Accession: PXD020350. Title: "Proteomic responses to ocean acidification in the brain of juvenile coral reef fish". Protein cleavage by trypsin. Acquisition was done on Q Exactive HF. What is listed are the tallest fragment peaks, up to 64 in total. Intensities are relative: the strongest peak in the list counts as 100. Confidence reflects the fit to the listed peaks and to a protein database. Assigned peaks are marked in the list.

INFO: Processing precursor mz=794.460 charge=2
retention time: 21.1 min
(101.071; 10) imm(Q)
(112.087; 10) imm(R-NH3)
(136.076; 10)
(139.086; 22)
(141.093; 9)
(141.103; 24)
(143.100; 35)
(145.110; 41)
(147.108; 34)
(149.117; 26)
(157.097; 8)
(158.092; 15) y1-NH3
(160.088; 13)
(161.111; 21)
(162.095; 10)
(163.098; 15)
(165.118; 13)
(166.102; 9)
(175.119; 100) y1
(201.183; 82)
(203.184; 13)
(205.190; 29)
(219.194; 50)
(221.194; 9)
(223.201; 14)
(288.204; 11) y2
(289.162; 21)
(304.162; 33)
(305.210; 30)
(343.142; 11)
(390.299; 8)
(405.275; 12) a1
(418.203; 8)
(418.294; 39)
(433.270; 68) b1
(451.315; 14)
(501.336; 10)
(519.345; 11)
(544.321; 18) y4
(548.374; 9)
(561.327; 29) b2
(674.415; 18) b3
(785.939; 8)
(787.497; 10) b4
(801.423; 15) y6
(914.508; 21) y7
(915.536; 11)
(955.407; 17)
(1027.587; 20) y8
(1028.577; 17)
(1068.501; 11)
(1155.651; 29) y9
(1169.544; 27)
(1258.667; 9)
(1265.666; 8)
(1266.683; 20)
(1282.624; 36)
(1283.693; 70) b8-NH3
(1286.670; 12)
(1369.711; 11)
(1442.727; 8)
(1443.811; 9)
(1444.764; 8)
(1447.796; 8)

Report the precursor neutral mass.
Neutral mass = 2 × (m/z − 1.00728) = 1586.905 Da.

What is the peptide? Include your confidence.
[+304.2054]-QQLLQEQQLR
Chance of being right: 99%